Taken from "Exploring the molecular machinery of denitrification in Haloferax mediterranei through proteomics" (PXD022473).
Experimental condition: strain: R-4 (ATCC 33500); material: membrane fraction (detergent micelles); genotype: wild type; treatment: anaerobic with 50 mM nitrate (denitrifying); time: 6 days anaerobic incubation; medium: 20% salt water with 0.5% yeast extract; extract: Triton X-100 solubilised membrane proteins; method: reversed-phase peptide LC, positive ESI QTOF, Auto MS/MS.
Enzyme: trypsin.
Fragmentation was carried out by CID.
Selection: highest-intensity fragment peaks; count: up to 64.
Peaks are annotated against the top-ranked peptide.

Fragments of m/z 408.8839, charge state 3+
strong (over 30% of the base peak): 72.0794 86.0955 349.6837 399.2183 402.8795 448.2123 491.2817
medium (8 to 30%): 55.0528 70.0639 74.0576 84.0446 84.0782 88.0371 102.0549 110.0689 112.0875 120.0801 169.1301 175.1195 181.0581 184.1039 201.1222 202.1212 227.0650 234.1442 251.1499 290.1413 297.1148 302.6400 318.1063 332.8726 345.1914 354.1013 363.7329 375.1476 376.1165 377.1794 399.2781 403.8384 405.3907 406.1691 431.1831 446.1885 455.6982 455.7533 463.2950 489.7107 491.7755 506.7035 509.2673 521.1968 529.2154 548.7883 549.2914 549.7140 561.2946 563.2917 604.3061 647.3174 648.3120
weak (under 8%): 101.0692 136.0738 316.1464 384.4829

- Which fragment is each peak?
  72.0794 (Imm-V), 84.0446 (Imm-Q-NH3), 86.0955 (Imm-L/I), 101.0692 (a1), 110.0689 (Imm-H), 112.0875 (Imm-R-NH3), 175.1195 (y1), 227.0650 (b2-NH3), 251.1499 (int(HL)), 290.1413 (y2), 297.1148 (b3-H2O), 349.6837 (y6++), 377.1794 (y3), 399.2183 (y7++), 402.8795 (precursor-H2O+++), 431.1831 (y4-NH3), 448.2123 (y4), 455.7533 (y8++), 491.2817 (y9++), 509.2673 (b5-H2O), 548.7883 (y10++), 549.2914 (y10++ M+1), 561.2946 (y5), 647.3174 (b6-NH3)

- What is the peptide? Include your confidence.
  1) QDALVHLASDR | high

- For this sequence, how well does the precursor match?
  Using the theoretical m/z of 408.8826, one obtains an error of +3.3 ppm.

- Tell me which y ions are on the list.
  y1, y2, y3, y4, y5, y6, y7, y8, y9 and y10.

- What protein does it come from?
  Tat pathway signal protein (HFX_1249, I3R402), residues 151 to 161.

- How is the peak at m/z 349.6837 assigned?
  The peak at m/z 349.6837 is the ion y6++, which here means the last 6 residues (HLASDR), charge 2+.